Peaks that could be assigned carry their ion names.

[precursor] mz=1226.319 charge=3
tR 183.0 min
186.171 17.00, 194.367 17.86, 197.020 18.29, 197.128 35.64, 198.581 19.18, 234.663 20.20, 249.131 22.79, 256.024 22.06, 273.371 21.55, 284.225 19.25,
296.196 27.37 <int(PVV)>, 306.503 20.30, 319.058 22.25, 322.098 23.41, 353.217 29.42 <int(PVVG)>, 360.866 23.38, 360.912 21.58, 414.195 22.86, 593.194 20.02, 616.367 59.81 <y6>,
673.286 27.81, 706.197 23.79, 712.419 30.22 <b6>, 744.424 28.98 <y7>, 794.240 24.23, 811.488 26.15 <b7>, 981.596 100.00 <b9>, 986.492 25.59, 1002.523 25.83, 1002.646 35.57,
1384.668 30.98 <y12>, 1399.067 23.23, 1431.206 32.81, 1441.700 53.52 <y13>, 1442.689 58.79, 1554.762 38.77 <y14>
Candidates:
1. KVLLEEVGLPFSEETPVVGVIGSFDQYQGAEIVK: 60%

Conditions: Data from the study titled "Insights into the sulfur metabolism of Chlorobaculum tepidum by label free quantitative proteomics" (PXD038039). Sample species: Chlorobaculum tepidum TLS. Conditions of this sample: material: whole cell lysate; time: 20 hours post incubation. The proteins had been digested by trypsin. Fragmentation | HCD.